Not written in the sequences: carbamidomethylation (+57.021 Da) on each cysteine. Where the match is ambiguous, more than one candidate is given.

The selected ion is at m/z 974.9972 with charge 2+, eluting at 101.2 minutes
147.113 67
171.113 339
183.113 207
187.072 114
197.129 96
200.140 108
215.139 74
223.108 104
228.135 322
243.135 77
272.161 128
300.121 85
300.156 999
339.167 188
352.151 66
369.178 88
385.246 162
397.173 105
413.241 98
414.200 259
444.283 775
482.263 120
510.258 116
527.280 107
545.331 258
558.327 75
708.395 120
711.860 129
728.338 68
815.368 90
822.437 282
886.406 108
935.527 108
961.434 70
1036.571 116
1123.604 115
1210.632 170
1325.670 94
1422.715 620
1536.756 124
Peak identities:
- y1, 147.113
- y4, 444.283
- y5, 545.331
- y6, 708.395
- y7, 822.437
- y8, 935.527
- y9, 1036.571
- y10, 1123.604
- y11, 1210.632
- y12, 1325.670
- y13, 1422.715
- y13(2+), 711.860
- y14, 1536.756
- b2, 171.113
- b3, 300.156
- b4, 413.241
- b5, 527.280
- b5-NH3, 510.258
- a3, 272.161
- a4, 385.246
- internal GE, 187.072
- internal TI-H2O, 197.129
- internal IN-CO, 200.140
- internal TI, 215.139
- internal IN, 228.135
- internal EI, 243.135
- internal PDS, 300.121
- internal GEIN, 414.200
Leading candidate: IGEINPDSSTINYTPSLK
Confidence in the match: 99%
Modified residues: none
Formula: C85H137N21O31
Calculated mass: 1947.9789 Da
Error: +0.5 ppm
Intensity explained: 82%
Cleavages seen: 14 of 17
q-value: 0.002
Cleavage: one end was not made by the enzyme
Residues the ladder does not order: I1-G2, P15-L17

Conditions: Proteins were cut into peptides with trypsin. Tandem mass spectra were obtained on Q Exactive HF by means of HCD fragmentation.